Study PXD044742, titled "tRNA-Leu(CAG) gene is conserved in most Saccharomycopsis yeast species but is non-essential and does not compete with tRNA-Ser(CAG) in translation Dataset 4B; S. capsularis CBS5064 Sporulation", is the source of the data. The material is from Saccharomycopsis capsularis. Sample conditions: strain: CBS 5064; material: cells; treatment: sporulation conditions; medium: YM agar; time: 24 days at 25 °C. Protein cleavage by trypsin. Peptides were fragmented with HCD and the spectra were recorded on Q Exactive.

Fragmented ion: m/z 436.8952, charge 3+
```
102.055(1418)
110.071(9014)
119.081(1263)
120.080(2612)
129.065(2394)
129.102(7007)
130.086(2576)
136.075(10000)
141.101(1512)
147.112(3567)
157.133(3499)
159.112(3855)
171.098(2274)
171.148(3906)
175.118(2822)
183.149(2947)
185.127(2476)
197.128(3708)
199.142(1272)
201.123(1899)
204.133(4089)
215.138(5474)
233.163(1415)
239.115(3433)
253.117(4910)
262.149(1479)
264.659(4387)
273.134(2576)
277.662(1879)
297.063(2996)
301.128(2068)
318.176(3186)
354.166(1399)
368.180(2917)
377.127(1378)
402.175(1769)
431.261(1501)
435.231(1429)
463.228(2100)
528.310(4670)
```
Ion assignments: y1 147.112, y2 204.133, y3 318.176, y4 431.261, y5 528.310, y5++ 264.659, y1-H2O 129.102, y1-NH3 130.086, b4-H2O 463.228, a1 102.055, a2 215.138, int HY-CO 273.134, int HY 301.128, int THY 402.175, imm. H 110.071, imm. Y 136.075
Sequences that fit: {"ELTHYHPLNGK": 0.99}
Elemental formula: C59H89N17O17
Error: +1.2 ppm
Share of listed intensity explained: 52%